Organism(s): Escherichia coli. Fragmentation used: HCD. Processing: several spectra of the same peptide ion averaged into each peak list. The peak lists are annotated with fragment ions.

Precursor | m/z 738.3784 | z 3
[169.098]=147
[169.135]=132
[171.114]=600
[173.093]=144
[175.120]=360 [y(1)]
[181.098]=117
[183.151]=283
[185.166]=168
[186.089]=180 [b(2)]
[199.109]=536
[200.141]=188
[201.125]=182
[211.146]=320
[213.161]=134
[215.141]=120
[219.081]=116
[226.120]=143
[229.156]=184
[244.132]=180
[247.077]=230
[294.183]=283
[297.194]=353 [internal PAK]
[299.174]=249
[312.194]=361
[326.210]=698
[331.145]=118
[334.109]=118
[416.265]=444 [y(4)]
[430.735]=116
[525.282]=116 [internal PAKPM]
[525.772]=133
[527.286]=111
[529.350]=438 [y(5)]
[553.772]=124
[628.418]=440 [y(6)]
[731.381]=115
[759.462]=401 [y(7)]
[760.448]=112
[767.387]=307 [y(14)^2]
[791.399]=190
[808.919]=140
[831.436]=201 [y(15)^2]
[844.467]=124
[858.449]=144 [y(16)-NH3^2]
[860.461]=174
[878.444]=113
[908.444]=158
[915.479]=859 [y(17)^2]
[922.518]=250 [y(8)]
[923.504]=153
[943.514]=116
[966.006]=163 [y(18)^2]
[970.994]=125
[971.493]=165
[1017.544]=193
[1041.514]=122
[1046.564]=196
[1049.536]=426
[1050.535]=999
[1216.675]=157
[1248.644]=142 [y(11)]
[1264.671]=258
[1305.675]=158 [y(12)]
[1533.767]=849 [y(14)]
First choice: [Carbamyl]-AAPTPAKPMGPNDYMVIGLAR
P(correct): 99%
Modified residues: carbamylation on the N-terminus
Explained intensity: 36%
From protein: PTS system mannose-specific EIIAB component (manX, P69797)
Order taken from the database: A1-A2, P5-A6, P8-M9, P11-D13, G18-A20